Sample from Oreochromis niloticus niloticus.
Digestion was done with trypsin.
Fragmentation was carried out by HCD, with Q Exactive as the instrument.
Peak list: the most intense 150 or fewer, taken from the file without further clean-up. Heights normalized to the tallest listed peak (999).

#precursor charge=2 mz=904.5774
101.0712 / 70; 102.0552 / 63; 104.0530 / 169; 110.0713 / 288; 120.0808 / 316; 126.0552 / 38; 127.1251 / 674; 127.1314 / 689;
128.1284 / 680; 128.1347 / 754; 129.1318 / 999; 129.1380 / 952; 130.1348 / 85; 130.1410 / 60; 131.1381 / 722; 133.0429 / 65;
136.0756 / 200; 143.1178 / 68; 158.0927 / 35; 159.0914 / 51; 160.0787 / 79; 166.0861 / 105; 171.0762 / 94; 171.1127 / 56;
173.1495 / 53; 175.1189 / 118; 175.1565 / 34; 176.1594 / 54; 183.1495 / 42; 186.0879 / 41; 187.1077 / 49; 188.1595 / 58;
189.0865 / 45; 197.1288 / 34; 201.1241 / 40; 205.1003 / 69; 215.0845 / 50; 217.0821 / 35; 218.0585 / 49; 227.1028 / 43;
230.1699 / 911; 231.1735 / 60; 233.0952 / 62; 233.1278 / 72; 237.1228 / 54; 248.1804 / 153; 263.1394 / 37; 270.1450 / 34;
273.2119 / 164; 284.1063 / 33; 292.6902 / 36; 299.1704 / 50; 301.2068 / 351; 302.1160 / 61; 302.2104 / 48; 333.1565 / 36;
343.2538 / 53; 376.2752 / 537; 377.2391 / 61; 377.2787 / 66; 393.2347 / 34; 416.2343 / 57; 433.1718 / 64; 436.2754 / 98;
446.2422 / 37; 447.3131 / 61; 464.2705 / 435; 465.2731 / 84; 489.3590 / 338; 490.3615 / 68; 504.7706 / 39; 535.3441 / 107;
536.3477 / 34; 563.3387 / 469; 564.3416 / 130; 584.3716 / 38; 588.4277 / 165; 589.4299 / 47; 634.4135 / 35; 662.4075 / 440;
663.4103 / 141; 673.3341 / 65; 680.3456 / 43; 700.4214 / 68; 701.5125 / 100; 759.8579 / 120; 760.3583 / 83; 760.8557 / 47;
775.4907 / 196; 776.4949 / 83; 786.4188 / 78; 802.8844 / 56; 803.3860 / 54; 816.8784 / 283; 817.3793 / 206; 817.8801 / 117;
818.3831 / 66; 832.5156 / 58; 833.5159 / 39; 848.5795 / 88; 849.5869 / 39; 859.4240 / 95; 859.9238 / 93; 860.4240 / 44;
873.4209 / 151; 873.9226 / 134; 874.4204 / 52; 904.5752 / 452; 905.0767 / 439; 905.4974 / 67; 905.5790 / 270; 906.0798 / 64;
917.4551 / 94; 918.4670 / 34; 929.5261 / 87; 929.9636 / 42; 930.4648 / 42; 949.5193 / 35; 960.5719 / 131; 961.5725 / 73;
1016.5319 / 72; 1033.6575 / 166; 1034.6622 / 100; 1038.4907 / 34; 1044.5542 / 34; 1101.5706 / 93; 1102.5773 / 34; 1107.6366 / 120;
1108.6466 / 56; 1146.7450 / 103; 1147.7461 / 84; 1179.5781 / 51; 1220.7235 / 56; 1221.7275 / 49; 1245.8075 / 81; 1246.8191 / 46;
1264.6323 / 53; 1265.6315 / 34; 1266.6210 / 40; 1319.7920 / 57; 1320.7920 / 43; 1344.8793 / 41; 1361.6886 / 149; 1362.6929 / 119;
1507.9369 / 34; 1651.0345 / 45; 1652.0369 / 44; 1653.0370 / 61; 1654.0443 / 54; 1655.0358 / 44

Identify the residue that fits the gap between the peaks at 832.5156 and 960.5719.
With a residue mass of 128.0586, glutamine (Q) matches the gap of 128.0563.

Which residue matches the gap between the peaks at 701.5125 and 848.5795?
Taking the difference yields 147.0670, in agreement with phenylalanine (F), residue mass 147.0684.

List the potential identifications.
[TMT6plex]-AYVVLGQFLVLK[TMT6plex]
Probability correct: 99%

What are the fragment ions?
376.2752 = y1 | 489.3590 = y2 | 588.4277 = y3 | 701.5125 = y4 | 848.5795 = y5 | 1033.6575 = y7 | 1146.7450 = y8 | 1245.8075 = y9 | 1344.8793 = y10 | 1507.9369 = y11 | 301.2068 = b1 | 464.2705 = b2 | 563.3387 = b3 | 662.4075 = b4 | 775.4907 = b5 | 832.5156 = b6 | 960.5719 = b7 | 1107.6366 = b8 | 1220.7235 = b9 | 1319.7920 = b10 | 273.2119 = a1 | 436.2754 = a2 | 535.3441 = a3 | 634.4135 = a4 | 904.5752 = precursor++ | 143.1178 = internal LG-CO | 158.0927 = internal GQ-CO | 171.1127 = internal LG | 186.0879 = internal GQ | 263.1394 = internal YV | 299.1704 = internal LGQ | 333.1565 = internal GQF | 446.2422 = internal LGQF | 101.0712 = imm(Q) | 120.0808 = imm(F) | 136.0756 = imm(Y) | 230.1699 = intact tag | 127.1251 = tag reporter | 127.1314 = tag reporter | 128.1284 = tag reporter | 128.1347 = tag reporter | 129.1318 = tag reporter | 129.1380 = tag reporter | 130.1348 = tag reporter | 130.1410 = tag reporter | 131.1381 = tag reporter | 231.1735 = intact tag iso1 | 302.2104 = b1 iso1 | 377.2787 = y1 iso1 | 465.2731 = b2 iso1 | 490.3615 = y2 iso1 | 536.3477 = a3 iso1 | 564.3416 = b3 iso1 | 589.4299 = y3 iso1 | 663.4103 = b4 iso1 | 776.4949 = b5 iso1 | 833.5159 = b6 iso1 | 849.5869 = y5 iso1 | 905.0767 = precursor++ iso1 | 905.5790 = precursor++ iso2 | 906.0798 = precursor++ iso3 | 961.5725 = b7 iso1 | 1034.6622 = y7 iso1 | 1108.6466 = b8 iso1 | 1147.7461 = y8 iso1 | 1221.7275 = b9 iso1 | 1246.8191 = y9 iso1 | 1320.7920 = b10 iso1

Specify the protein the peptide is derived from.
Barrier to autointegration nuclear assembly factor 1 (BANF1, A0A669CS07), residues 43 to 54.

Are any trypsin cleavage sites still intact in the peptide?
No missed sites.

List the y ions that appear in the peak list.
y1, y2, y3, y4, y5, y7, y8, y9, y10 and y11.

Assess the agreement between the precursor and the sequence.
Taking 904.5761 as the calculated m/z, the error equals +1.4 ppm.